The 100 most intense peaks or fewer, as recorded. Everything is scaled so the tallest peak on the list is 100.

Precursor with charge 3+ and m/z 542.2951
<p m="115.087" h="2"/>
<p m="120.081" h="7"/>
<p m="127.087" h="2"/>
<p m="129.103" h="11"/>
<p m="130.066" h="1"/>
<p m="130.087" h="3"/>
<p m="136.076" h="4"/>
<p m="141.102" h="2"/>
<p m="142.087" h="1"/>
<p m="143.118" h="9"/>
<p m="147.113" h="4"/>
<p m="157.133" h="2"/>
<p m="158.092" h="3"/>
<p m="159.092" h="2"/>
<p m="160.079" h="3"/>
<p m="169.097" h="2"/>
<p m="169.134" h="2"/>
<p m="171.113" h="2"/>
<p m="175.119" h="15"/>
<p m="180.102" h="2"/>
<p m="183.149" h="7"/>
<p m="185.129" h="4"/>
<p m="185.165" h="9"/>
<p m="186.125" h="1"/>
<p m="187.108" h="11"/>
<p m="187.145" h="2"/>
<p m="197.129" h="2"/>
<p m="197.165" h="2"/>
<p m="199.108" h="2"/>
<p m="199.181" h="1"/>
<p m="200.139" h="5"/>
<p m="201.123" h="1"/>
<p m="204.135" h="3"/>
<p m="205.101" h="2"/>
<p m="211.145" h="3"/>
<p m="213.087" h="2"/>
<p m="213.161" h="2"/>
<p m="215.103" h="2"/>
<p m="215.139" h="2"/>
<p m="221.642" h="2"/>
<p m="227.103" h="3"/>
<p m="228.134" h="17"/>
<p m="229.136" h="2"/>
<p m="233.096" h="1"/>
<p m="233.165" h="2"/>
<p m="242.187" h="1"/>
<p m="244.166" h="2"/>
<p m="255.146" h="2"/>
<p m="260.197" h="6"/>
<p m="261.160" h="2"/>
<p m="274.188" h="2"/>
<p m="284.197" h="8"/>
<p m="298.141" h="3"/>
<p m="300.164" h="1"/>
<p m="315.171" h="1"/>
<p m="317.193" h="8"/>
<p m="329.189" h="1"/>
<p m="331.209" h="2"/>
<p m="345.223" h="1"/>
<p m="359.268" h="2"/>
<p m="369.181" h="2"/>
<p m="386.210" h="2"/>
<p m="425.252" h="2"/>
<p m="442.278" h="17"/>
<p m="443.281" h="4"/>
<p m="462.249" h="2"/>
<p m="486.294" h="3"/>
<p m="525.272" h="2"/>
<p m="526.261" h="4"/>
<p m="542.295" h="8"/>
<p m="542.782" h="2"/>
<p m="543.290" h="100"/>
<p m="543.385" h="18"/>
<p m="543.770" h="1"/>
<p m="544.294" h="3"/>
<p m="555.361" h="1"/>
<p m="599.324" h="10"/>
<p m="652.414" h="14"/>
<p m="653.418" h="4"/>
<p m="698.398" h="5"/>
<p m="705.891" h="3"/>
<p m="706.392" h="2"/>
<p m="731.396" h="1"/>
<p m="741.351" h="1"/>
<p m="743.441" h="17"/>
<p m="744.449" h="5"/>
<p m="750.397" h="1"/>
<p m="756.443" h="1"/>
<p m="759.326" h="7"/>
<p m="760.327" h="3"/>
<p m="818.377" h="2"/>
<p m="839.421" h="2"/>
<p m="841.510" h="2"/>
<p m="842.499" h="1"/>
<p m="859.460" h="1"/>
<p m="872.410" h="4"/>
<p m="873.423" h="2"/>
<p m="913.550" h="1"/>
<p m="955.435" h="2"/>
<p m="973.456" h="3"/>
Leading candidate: DVASRDDLTPLPLGR (prob. 0.99)
Modifications: none
Formula: C69H117N21O24
Theoretical neutral mass: 1623.8580 Da
Explained intensity: 22%
Backbone bonds with an ion: 8 of 14
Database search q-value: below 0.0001
From protein: Sugar phosphate isomerase/epimerase (OGH68_12450, A0ABY6I5U6)
Taxon: Streptomyces peucetius
Order not fixed by the main ion series: D1-V2, A3-D7, L13-G14
Fragment matches:
  442.278 y4+
  175.119 y1+
  652.414 y6+
  187.108 a2+
  542.295 p+++
  759.326 b7+
  872.410 b8+
  653.418 y6+ isotope
  443.281 y4+ isotope
  760.327 b7+ isotope
  705.891 y13++
  158.092 y1-NH3+
  973.456 b9+
  706.392 y13++ isotope
  215.103 b2+
  221.642 y4++
  425.252 y4-NH3+
  555.361 y5+
  345.223 y3+

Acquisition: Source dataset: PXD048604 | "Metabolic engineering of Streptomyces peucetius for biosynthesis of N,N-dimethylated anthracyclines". Origin (species): Streptomyces peucetius subsp. caesius. Peptides were generated by digestion with trypsin. Note that the data were acquired on Q Exactive HF with HCD fragmentation.